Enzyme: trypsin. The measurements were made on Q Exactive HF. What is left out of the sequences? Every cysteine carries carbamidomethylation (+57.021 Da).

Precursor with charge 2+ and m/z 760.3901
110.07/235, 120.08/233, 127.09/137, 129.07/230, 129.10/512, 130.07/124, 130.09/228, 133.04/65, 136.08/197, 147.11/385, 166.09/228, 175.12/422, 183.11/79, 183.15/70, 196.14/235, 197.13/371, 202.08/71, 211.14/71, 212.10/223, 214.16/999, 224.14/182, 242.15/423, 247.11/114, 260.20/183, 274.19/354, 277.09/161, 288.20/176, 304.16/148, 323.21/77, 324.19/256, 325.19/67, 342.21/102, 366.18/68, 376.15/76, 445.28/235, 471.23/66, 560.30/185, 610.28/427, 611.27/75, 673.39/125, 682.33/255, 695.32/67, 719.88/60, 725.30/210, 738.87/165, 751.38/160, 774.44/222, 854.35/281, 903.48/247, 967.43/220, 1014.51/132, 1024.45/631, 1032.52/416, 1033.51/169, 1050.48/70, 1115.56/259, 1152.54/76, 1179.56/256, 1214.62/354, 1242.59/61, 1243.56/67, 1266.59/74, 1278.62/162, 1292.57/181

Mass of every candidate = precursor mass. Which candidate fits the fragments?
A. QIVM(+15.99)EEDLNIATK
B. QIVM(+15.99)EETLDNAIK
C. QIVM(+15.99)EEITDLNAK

Answer: B, QIVM(+15.99)EETLDNAIK.

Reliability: near certain, 99%
Interpreted peaks: 129.10 is y1-H2O; 130.09 is y1-NH3; 147.11 is y1; 214.16 is a2; 224.14 is b2-H2O; 242.15 is b2; 260.20 is y2; 323.21 is b3-H2O; 324.19 is b3-NH3; 376.15 is VM(+15.99)E internal; 445.28 is y4; 471.23 is b4-NH3; 560.30 is y5; 673.39 is y6; 751.38 is p-H2O 2+; 774.44 is y7; 903.48 is y8; 1014.51 is y9-H2O; 1032.52 is y9; 1115.56 is y10-CH4SO; 1179.56 is y10; 1214.62 is y11-CH4SO; 1242.59 is b11-H2O; 1243.56 is b11-NH3; 1278.62 is y11